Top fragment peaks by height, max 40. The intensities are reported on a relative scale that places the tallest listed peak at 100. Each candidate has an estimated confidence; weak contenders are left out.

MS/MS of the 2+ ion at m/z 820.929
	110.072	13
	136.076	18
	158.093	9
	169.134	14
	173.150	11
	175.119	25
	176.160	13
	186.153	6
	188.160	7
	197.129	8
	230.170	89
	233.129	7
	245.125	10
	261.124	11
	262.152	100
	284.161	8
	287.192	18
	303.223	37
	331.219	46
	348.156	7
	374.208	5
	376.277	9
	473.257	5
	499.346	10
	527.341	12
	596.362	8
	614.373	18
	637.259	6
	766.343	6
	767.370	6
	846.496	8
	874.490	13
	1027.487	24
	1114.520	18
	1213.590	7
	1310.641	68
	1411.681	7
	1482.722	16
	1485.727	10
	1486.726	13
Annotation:
- y1, 175.119
- y2, 262.152
- y6, 767.370
- y8, 1027.487
- y9, 1114.520
- y10, 1213.590
- y11, 1310.641
- b1, 331.219
- b3, 527.341
- b4, 614.373
- b6, 874.490
- y1-NH3, 158.093
- y2-NH3, 245.125
- y5-NH3, 637.259
- b4-H2O, 596.362
- a1, 303.223
- a3, 499.346
- a6, 846.496
- int(PV-CO), 169.134
- int(PV), 197.129
- int(PY-CO), 233.129
- int(PY), 261.124
- int(PVS), 284.161
- int(SPY), 348.156
- int(PYL), 374.208
- int(PYLNYD), 766.343
- imm. Y, 136.076
- tag ion, 230.170
Match: [+229.1629]-TPVSPYLNYDSR - 0.99
Formula: C71[13C]4H114N17[15N]O23
Theoretical neutral mass: 1639.8409 Da
Matched intensity: 82%
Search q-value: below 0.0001
From protein: SD19278p (Tim23, Q8MRW1)
Residues: 36-47
Species: Drosophila melanogaster
Measured neutral mass: 1639.843 Da

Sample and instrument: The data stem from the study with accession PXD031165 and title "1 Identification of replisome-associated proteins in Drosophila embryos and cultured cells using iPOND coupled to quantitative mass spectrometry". The sample was taken from Drosophila melanogaster. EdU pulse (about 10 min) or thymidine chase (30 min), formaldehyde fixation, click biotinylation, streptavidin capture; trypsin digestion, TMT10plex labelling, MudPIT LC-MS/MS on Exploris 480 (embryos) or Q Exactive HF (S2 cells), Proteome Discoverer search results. Conditions of this sample: extract: iPOND streptavidin pull-down of EdU-labelled nascent chromatin; multiplexed conditions: EdU pulse and thymidine chase replicates. The sample was digested using trypsin. Peptide fragmentation: HCD.